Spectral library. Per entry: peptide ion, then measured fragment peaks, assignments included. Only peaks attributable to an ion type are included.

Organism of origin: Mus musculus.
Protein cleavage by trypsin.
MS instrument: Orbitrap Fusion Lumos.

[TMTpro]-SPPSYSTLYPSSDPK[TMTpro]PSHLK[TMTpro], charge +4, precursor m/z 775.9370
BEGIN PEAKS
110.071 (11) imm H
136.076 (100) imm Y
185.093 (3) PS internal
305.216 (11) tag ion
387.154 (7) PSSD internal
392.249 (42) b1
443.281 (7) y5²⁺
451.322 (34) y1
461.308 (16) a2
471.294 (3) b2-H2O
472.309 (11) y7³⁺
489.303 (4) b2
502.371 (6) PK[TMTpro]-CO internal
530.365 (11) PK[TMTpro] internal
564.410 (15) y2
601.020 (13) y11³⁺
645.393 (5) a4
655.378 (42) y12³⁺
673.387 (49) b4
701.464 (9) y3
707.958 (68) y7²⁺
765.471 (4) y8²⁺
788.501 (5) y4
808.451 (7) a5
808.997 (4) y9²⁺
818.448 (3) b5-H2O
819.457 (3) b5-H2O isotope
836.448 (18) b5
851.515 (4) PK[TMTpro]PSH internal
852.503 (8) y10²⁺
885.552 (38) y5
901.033 (34) y11²⁺
905.473 (15) b6-H2O
916.504 (9) PSSDPK[TMTpro] internal
923.487 (9) b6
964.591 (5) PK[TMTpro]PSHL internal
982.554 (6) y12²⁺
1006.517 (23) b7-H2O
1024.534 (16) b7
1137.614 (6) b8
END PEAKS
Probability: 99%

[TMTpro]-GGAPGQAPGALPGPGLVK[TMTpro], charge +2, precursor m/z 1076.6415
BEGIN PEAKS
283.141 (11) PGQ internal
305.216 (15) tag ion
309.158 (11) PGPG internal
362.237 (9) b1
422.241 (18) PGPGL internal
451.319 (49) y1
462.303 (26) a3
490.295 (42) b3
550.394 (26) y2
744.438 (14) a6
772.435 (52) b6
817.540 (27) y5
843.463 (50) b7
874.579 (13) y6
971.624 (100) y7
1040.580 (15) a10
1068.582 (22) b10
1181.661 (18) b11
1309.812 (11) y11
END PEAKS
Probability: 99%

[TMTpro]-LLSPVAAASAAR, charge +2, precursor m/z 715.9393
BEGIN PEAKS
158.093 (14) y1-NH3
175.120 (79) y1
229.130 (10) y2-NH3
246.156 (5) y2
268.167 (13) PVA internal
300.167 (8) y3-NH3
301.152 (7) AAAS internal
305.216 (40) tag ion
317.196 (8) y3
339.206 (12) PVAA internal
355.199 (15) SPVA internal
387.202 (7) y4-NH3
390.306 (48) a1
404.230 (7) y4
410.241 (10) PVAAA internal
418.300 (100) b1
475.264 (13) y5
497.276 (17) PVAAAS internal
503.388 (10) a2
531.383 (36) b2
546.305 (13) y6
600.408 (24) b3-H2O
617.342 (14) y7
618.417 (57) b3
796.434 (16) y9-NH3
813.462 (84) y9
814.537 (21) b5
882.486 (9) y10-H2O
883.475 (6) y10-NH3
885.579 (15) b6
900.495 (75) y10
956.606 (8) b7
1013.578 (89) y11
END PEAKS
Probability: 99%

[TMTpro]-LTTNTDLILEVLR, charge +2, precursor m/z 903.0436
BEGIN PEAKS
175.120 (100) y1
288.204 (17) y2
305.215 (45) tag ion
387.273 (29) y3
390.306 (16) a1
418.300 (38) b1
855.573 (56) y7
950.511 (22) b6
1063.593 (24) b7
1064.604 (27) b7 isotope
END PEAKS
Probability: 99%

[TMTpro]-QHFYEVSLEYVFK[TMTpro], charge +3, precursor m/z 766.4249
BEGIN PEAKS
101.071 (2) imm Q
102.056 (5) imm E
110.072 (40) imm H
120.081 (57) imm F
136.076 (33) imm Y
173.129 (8) SL-CO internal
201.125 (8) SL internal
243.134 (6) LE internal
265.120 (7) YE-CO internal
285.671 (59) b2²⁺
293.115 (12) YE internal
305.216 (15) tag ion
311.140 (4) FY internal
330.166 (3) SLE internal
359.205 (66) b3²⁺
405.281 (5) a1
433.275 (32) b1
440.737 (42) b4²⁺
451.322 (52) y1
496.256 (4) b5-H2O²⁺
505.259 (100) b5²⁺
542.341 (12) a2
554.795 (21) b6²⁺
570.334 (66) b2
589.305 (55) b7-H2O²⁺
645.850 (4) b8-H2O²⁺
697.458 (22) y3
710.363 (3) b9-H2O²⁺
717.403 (25) b3
719.379 (5) b9²⁺
860.521 (14) y4
880.467 (8) b4
971.557 (2) y5-H2O
989.559 (5) y5
1009.506 (10) b5
1108.569 (4) b6
1189.682 (3) y7
END PEAKS
Probability: 99%

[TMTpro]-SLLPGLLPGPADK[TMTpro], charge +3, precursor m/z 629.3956
BEGIN PEAKS
141.103 (12) PA-CO internal
155.082 (31) PG internal
169.098 (9) PA internal
226.118 (9) GPA internal
268.167 (7) LPG internal
305.215 (19) tag ion
367.724 (32) y4²⁺
387.233 (8) y5-H2O²⁺
392.246 (16) b1
396.234 (9) y5²⁺
438.203 (10) PGPAD internal
444.762 (26) y6²⁺
451.322 (63) y1
477.333 (6) a2
505.335 (53) b2
566.350 (41) y2
590.429 (8) a3
618.417 (100) b3
637.385 (34) y3
734.445 (14) y4
772.490 (64) b5
791.465 (27) y5
857.580 (9) a6
885.580 (24) b6
888.515 (22) y6
998.658 (9) b7
END PEAKS
Probability: 99%